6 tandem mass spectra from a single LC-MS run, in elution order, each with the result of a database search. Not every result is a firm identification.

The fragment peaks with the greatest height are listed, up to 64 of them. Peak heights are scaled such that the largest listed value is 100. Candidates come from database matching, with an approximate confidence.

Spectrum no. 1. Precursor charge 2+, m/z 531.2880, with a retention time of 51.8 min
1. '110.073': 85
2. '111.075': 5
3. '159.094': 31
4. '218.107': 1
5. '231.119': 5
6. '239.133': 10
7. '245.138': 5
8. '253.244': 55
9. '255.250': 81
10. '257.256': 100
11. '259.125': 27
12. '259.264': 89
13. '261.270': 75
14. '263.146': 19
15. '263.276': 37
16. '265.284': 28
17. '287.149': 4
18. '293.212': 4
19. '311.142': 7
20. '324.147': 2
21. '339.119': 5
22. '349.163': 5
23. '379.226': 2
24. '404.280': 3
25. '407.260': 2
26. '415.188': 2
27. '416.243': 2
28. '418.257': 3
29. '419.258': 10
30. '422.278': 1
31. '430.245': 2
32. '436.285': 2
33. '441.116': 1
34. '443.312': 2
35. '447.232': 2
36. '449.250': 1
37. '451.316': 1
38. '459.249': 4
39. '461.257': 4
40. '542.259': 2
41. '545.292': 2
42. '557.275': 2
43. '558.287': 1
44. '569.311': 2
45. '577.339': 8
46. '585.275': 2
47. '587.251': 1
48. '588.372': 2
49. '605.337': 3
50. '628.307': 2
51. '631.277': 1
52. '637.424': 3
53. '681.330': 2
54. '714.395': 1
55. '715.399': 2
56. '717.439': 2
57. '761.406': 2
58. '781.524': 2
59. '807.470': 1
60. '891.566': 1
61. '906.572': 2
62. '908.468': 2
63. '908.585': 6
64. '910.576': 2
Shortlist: no reliable match

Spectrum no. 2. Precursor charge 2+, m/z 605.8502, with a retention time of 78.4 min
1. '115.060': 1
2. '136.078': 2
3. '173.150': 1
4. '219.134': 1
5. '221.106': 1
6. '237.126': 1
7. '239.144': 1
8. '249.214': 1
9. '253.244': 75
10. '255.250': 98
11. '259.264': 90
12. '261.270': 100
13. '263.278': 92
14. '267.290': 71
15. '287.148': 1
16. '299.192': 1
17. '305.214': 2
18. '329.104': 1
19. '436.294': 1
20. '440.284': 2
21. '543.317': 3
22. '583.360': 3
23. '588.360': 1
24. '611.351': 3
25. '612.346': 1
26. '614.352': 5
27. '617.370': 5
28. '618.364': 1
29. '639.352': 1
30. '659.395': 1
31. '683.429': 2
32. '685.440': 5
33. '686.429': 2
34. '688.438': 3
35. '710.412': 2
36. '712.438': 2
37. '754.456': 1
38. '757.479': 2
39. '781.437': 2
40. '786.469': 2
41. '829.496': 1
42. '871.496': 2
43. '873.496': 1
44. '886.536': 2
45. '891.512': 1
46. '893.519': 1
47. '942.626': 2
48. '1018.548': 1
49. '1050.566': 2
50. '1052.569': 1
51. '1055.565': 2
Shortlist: no reliable match

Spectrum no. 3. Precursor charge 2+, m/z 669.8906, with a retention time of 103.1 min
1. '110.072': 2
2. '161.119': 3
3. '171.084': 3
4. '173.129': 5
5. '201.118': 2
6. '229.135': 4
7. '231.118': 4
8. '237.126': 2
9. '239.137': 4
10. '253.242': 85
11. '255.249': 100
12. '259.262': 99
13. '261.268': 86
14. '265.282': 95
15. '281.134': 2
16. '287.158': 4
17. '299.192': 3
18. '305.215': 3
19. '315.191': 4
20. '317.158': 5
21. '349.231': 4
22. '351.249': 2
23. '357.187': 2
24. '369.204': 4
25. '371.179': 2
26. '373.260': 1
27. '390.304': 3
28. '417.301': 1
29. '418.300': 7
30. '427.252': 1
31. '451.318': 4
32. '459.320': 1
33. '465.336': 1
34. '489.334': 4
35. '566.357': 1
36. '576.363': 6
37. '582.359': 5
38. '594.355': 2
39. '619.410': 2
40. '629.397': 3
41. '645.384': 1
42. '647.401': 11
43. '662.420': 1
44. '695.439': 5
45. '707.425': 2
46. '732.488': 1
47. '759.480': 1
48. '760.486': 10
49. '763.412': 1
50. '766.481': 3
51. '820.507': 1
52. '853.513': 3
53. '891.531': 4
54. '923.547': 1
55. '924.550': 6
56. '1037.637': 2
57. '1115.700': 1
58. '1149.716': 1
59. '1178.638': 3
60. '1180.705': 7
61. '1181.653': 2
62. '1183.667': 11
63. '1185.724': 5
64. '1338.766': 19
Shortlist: no reliable match

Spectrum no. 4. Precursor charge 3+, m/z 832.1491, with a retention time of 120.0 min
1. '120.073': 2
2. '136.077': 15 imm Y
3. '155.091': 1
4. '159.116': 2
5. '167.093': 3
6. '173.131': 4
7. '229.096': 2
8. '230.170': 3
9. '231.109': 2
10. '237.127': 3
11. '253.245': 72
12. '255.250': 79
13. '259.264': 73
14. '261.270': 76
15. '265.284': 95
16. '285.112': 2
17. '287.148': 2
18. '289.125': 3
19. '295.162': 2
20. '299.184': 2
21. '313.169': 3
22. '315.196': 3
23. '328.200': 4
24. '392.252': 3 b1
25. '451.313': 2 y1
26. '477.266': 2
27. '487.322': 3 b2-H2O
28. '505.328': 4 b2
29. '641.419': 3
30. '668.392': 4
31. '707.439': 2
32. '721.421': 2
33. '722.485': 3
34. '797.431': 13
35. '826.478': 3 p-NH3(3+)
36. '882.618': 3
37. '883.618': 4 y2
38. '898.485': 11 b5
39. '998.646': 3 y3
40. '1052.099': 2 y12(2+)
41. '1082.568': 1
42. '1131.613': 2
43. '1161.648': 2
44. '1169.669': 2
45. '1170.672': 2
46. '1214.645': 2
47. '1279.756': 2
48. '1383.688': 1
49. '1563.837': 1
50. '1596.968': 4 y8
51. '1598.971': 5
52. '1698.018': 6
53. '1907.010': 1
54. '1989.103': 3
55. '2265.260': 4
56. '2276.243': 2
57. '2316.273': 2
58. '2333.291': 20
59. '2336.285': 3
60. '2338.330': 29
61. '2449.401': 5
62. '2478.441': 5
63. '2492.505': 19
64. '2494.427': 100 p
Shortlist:
#1 [+304.2071]-SLETYERLEADK[+304.2071]K[+304.2071] (70%)
#2 [+304.2071]-SLEYTERLEADK[+304.2071]K[+304.2071] (5%)
The peaks leave doubt about the order of one residue pair.

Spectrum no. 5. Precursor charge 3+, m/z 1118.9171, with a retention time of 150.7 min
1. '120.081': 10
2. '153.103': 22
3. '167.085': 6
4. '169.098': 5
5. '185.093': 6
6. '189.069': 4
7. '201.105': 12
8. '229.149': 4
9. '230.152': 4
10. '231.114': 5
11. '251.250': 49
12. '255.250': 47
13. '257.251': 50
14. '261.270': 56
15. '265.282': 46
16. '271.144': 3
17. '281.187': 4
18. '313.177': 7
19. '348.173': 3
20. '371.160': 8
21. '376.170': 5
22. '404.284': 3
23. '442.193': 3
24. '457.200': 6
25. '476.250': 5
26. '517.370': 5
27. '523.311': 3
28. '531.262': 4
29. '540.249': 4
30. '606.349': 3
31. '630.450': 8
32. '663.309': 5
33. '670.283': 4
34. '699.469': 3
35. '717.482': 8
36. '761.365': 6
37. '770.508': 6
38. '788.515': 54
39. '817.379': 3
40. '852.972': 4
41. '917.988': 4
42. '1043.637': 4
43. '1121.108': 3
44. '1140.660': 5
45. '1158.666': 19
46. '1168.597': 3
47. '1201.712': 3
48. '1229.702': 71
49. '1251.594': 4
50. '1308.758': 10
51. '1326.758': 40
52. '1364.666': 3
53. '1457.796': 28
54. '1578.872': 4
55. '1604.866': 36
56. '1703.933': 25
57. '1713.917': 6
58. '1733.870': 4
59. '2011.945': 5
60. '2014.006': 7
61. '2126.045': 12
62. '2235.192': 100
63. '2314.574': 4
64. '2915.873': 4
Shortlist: none found

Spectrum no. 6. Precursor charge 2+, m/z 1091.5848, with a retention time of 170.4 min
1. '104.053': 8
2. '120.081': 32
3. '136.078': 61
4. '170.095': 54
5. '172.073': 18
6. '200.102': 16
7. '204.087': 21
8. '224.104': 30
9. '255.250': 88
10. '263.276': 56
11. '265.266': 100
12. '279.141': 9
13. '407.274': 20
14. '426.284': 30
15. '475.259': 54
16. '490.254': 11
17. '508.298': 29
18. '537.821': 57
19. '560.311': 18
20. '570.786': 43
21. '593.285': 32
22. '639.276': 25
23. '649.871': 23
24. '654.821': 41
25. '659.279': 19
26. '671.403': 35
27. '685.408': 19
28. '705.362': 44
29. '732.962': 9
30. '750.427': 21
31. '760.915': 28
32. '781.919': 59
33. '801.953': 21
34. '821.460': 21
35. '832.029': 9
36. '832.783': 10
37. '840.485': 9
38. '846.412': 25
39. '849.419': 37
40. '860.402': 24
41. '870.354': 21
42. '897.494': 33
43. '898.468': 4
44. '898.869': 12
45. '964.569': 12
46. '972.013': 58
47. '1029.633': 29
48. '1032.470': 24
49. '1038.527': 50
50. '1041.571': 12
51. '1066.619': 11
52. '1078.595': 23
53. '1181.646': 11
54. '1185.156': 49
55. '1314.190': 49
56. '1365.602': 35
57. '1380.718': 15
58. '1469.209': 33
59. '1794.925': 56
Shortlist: no peptide assigned

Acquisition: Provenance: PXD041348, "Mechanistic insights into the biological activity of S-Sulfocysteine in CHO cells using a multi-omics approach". The sample analysed here came from Cricetulus griseus. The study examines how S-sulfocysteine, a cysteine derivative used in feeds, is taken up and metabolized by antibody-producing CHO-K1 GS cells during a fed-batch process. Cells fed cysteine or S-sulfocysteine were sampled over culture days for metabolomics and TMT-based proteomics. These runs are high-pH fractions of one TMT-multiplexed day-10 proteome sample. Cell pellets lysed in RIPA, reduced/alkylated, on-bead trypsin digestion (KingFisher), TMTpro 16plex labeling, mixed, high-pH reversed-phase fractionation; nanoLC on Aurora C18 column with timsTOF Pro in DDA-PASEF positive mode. Proteins were proteolysed with trypsin. Acquired on timsTOF Pro.